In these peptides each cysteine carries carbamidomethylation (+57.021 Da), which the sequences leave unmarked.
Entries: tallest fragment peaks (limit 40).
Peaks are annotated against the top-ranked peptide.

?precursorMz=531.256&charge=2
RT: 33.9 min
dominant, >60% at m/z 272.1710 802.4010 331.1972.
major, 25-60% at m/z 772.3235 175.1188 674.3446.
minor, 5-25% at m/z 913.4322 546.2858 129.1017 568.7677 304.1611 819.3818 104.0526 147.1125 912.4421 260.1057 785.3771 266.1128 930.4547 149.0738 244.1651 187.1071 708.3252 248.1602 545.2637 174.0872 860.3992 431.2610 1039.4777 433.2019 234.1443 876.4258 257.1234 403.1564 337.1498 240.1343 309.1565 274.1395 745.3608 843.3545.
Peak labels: y1 +R at 175.1188, y2 +E at 304.1611, y3 +E at 433.2019, y4 +L at 546.2858, y5 +Q at 674.3446, y6 +Q at 802.4010, y7 +Q at 930.4547, b2 +MQ at 260.1057, y6-NH3 at 785.3771, y7-H2O at 912.4421, y7-NH3 at 913.4322, immonium M at 104.0526
Best match: MQQQLEER
Match confidence: very high, 99%
Lower-ranked matches: none
PTMs: none | Molecular formula: C42H72N14O16S | Calculated monoisotopic mass: 1060.4971 Da | Intensity explained: 38% | Bonds covered: 7 of 7 | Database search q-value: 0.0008 | Measured neutral mass: 1060.497 Da | Residues whose order the peaks leave open: none

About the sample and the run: Sample conditions: organism: Cuerna striata; material: spermatostyles (pooled from several males); extract: SDS-PAGE gel slice, in-gel tryptic digest; fraction: gel slice 3. Protein cleavage by trypsin. Acquired on Orbitrap Fusion Lumos.